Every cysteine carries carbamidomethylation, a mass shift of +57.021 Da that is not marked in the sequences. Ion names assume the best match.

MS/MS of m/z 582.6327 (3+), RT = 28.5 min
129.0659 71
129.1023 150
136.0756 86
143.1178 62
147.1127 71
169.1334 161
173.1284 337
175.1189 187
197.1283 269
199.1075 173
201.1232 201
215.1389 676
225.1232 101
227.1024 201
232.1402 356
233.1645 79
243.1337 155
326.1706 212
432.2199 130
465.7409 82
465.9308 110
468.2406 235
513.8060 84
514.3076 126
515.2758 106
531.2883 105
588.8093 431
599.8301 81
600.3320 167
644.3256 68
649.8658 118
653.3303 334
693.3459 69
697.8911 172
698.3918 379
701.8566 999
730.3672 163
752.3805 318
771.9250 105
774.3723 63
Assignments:
ion	m/z
y1	175.1189
internal TP	199.1075
a2	215.1389
b2-18	225.1232
internal PE	227.1024
y2	232.1402
b2	243.1337
b3-18	326.1706
y4	432.2199
y8^2+	465.7409
y12^3+	468.2406
y9^2+	515.2758
y5	531.2883
y10^2+	588.8093
y11-18^2+	644.3256
y11^2+	653.3303
y12^2+	701.8566
y13^2+	752.3805
y7	774.3723
Top hit: EITPEFVRNEVAEGR
Match probability: 99%
Modifications: none
Chemical formula: C75H120N22O26
Monoisotopic mass: 1744.8744 Da
Error: +1.1 ppm
Cleavages seen: 11 of 14
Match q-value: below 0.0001
Taxon: Aliivibrio salmonicida
Observed mass: 1744.876 Da
Stretches of unproven order: E1-I2, N9-E10, A12-E13

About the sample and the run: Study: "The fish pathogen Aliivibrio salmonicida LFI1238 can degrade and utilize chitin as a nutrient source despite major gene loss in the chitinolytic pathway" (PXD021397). The sample material stems from Aliivibrio salmonicida LFI1238. For digestion, trypsin was used. The instrument was Q Exactive, and the fragmentation method was HCD.